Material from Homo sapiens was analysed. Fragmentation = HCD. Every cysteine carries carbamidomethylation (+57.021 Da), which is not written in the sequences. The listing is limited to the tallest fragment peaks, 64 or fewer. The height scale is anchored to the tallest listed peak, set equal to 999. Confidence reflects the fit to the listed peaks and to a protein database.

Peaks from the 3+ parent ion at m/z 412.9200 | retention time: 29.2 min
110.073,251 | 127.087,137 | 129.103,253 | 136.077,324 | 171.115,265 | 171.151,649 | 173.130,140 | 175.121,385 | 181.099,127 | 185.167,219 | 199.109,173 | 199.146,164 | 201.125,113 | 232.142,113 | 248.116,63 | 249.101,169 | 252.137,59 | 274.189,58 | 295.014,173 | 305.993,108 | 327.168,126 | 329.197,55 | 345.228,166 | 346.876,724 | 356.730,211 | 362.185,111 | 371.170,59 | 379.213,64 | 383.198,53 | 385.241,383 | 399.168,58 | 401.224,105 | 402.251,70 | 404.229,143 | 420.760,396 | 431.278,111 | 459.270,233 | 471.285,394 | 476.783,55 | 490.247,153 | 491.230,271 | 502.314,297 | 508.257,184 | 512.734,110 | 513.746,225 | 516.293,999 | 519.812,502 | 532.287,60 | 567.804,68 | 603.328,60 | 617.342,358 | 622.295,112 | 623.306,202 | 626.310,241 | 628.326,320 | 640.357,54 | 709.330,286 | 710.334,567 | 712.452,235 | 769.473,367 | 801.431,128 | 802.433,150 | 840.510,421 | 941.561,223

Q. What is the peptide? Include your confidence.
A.
- VVPTAGPLAQKR (confidence 90%)

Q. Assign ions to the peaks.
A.
171.151	a2
175.121	y1
199.146	b2
327.168	int PTAG
346.876	y10^3
356.730	y6^2
385.241	y7^2
420.760	y8^2
431.278	y3
471.285	y9^2
502.314	y4
519.812	y10^2
712.452	y6
769.473	y7
840.510	y8
941.561	y9